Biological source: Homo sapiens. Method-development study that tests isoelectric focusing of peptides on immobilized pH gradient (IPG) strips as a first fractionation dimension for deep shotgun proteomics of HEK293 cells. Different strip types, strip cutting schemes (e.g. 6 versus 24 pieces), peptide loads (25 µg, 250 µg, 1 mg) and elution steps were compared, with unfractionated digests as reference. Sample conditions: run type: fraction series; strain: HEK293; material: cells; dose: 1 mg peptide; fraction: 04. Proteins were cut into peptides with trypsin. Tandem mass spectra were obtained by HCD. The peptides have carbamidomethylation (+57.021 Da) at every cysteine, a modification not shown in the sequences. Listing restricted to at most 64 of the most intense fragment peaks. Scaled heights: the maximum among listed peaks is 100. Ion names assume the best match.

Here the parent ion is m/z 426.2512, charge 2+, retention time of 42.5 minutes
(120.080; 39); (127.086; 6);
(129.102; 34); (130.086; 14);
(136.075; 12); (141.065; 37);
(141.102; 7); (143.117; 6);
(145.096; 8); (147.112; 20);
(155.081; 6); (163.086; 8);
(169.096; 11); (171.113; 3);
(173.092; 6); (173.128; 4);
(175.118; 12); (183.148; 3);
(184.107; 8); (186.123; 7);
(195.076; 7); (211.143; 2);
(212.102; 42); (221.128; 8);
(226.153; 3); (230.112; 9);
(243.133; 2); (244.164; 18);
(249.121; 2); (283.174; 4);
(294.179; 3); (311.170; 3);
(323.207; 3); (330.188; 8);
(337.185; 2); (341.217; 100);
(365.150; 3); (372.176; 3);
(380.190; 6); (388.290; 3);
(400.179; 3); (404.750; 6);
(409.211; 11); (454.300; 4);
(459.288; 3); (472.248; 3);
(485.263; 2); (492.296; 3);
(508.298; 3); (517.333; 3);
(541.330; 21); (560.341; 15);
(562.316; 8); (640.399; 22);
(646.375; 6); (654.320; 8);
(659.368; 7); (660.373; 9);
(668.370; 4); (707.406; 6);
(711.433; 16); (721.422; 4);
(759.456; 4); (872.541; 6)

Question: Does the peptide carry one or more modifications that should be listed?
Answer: Yes. Mods: carbamylation on the N-terminus.

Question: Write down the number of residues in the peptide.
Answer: Residues: 8.

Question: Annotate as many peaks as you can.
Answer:
147.112 y1 +K
244.164 y2 +P
341.217 y3 +P
454.300 y4 +L
541.330 y5 +S
640.399 y6 +V
711.433 y7 +A
141.065 b1 +(+43.01)-P
212.102 b2 +A
311.170 b3 +V
129.102 y1-H2O
130.086 y1-NH3
226.153 y2-H2O
323.207 y3-H2O
380.190 b4-H2O
184.107 a2
283.174 a3
143.117 int AV-CO
171.113 int AV
183.148 int LP-CO
211.143 int LP

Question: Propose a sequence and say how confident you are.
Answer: {"(+43.01)-PAVSLPPK": "99%"}